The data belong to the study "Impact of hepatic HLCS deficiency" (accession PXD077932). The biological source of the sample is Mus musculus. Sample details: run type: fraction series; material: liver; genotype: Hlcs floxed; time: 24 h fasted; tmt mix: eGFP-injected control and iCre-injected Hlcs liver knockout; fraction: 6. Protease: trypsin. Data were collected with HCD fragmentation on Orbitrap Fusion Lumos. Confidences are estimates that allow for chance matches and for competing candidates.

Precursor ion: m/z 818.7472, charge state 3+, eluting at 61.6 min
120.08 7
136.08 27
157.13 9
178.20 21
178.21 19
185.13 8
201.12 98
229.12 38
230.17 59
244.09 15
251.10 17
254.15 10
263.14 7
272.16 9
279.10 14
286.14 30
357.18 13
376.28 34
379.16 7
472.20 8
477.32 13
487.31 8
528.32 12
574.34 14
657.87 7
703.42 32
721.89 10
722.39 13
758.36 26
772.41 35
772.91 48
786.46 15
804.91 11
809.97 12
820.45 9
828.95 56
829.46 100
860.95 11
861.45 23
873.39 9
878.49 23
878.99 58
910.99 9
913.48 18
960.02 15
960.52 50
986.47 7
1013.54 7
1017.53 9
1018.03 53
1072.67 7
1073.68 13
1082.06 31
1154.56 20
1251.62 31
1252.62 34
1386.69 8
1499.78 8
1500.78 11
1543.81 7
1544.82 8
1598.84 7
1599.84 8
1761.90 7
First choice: DLGADYVLTEEELRM(+15.99)PETK(+229.16) [highly likely]
Modifications: oxidation on M15 and a TMT 6/10/11-plex tag on K19
Calculated monoisotopic mass: 2453.2199 Da
Cleavages seen: 8 of 18
Observed mass: 2453.220 Da
Residues whose order the peaks leave open: D1-L2, Y6-V7, L8-M15, P16-E17
Fragment annotation: {"136.08": "Y immonium", "201.12": "a2", "229.12": "b2", "230.17": "cleaved tag", "244.09": "int GAD", "286.14": "b3", "357.18": "b4", "376.28": "y1", "472.20": "b5", "477.32": "y2", "703.42": "y4", "786.46": "y5-CH4SO", "828.95": "y12-CH4SO++", "829.46": "y12-CH4SO++ isotope", "860.95": "y12++", "1543.81": "y11-CH4SO", "1544.82": "y11-CH4SO isotope"}